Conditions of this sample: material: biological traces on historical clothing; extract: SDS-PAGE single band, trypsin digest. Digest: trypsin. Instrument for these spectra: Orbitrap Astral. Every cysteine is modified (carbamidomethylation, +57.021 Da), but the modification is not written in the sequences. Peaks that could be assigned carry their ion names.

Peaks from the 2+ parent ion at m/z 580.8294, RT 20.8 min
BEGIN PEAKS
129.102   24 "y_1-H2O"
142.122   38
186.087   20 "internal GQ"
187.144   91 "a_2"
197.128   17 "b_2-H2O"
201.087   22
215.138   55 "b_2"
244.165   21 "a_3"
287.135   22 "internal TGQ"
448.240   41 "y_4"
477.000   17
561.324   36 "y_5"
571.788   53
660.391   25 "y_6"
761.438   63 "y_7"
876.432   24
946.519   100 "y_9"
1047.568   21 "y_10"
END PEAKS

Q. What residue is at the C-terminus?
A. Lysine (K).

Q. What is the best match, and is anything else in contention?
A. LTGQTVIDSVK [high]

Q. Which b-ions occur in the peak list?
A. b2.